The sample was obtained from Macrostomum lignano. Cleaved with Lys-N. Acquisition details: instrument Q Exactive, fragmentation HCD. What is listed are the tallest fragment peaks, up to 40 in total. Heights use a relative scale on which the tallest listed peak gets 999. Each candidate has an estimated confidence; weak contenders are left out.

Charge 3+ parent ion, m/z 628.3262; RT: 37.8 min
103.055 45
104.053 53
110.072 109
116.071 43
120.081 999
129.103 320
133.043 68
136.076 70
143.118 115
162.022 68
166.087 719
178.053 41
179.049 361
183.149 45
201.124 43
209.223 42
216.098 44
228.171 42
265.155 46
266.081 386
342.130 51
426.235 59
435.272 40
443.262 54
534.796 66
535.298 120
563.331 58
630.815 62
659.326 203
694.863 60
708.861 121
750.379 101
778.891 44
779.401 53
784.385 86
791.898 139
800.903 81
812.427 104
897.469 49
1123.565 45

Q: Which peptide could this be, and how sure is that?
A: KVSQPEDLPEHGVTTVF [99%]

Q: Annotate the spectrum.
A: 110.07: immonium H; 120.08: immonium F; 166.09: y1; 201.12: internal VT; 216.10: internal SQ; 228.17: b2; 265.16: y2; 342.13: internal PED; 426.24: b4-NH3; 443.26: b4; 630.82: b11^2; 659.33: b12^2; 708.86: b13^2; 750.38: b14-H2O^2; 784.39: b7; 800.90: b15-H2O^2; 897.47: b8; 1123.57: b10

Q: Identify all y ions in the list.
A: y1 and y2.

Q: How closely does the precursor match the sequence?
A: Calculated m/z: 628.3230; error: +5.1 ppm.

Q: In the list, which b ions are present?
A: b2, b4, b7, b8, b10, b11, b12 and b13.